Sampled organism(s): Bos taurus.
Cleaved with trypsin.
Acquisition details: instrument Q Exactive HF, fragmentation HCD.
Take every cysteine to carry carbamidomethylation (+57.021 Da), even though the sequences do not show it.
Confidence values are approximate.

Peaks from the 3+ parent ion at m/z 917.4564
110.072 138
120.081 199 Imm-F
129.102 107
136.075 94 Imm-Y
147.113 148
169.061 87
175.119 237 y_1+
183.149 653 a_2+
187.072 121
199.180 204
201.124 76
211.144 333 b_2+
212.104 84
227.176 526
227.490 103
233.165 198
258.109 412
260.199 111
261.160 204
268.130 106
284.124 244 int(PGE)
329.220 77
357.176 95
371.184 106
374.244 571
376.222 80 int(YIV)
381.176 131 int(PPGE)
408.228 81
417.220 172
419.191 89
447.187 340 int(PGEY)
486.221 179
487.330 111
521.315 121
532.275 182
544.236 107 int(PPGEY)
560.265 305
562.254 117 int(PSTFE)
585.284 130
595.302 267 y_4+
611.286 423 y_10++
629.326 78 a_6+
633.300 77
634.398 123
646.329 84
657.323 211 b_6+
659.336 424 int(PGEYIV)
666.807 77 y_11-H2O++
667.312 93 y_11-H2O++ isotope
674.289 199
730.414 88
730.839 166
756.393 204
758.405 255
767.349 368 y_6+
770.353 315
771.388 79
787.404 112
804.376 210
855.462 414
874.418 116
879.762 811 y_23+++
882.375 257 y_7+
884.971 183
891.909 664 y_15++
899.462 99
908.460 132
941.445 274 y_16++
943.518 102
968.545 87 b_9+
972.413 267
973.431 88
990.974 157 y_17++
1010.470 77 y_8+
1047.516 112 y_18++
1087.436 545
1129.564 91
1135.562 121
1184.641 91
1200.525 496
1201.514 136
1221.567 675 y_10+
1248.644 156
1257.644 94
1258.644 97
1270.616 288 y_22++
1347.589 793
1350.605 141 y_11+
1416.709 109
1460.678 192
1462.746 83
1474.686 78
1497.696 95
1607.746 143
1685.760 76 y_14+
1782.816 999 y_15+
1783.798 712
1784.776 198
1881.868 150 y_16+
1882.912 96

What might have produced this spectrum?
LPPGEYIVVPSTFEPNKDGDFCIR
Est. probability: 99%